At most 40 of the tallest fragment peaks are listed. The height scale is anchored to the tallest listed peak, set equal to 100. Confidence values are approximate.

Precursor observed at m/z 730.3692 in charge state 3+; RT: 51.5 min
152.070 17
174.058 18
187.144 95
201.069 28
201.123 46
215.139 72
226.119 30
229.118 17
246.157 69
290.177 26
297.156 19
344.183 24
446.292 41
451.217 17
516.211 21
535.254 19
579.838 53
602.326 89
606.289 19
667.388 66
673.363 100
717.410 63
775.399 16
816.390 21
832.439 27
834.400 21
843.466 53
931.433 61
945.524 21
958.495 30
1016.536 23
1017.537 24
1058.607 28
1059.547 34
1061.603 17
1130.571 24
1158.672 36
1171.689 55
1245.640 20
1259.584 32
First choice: EVK[+114.0429]YEAPQATDGLAGALDAR, high
Chemical formula: C93H149N27O34 | Precursor mass error: +4.4 ppm | Intensity explained: 38% | Cleavages seen: 9 of 19 | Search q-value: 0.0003 | Protein: Target of Myb1 membrane trafficking protein (TOM1, O60784) | Location: 383-402
Identified fragments:
152.070 17 none
174.058 18 none
187.144 95 none
201.069 28 none
201.123 46 a2+
215.139 72 none
226.119 30 none
229.118 17 b2+
246.157 69 y2+
290.177 26 none
297.156 19 int APQ
344.183 24 none
446.292 41 none
451.217 17 none
516.211 21 none
535.254 19 int K[+114.0429]YE
579.838 53 none
602.326 89 y6+
606.289 19 int K[+114.0429]YEA
667.388 66 none
673.363 100 y7+
717.410 63 none
775.399 16 none
816.390 21 b6-H2O+
832.439 27 none
834.400 21 b6+
843.466 53 y9+
931.433 61 none
945.524 21 none
958.495 30 y10+
1016.536 23 none
1017.537 24 none
1058.607 28 none
1059.547 34 y11+
1061.603 17 none
1130.571 24 y12+
1158.672 36 none
1171.689 55 none
1245.640 20 none
1259.584 32 none

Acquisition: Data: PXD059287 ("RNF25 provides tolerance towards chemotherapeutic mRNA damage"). Taxon: Homo sapiens. Sample details: strain: HAP1; material: cells; dose: 5 µM; time: 4 hours; extract: diGly (ubiquitin remnant) peptide enrichment. The proteins had been digested by trypsin. How were the spectra acquired? On Q Exactive Plus, using HCD.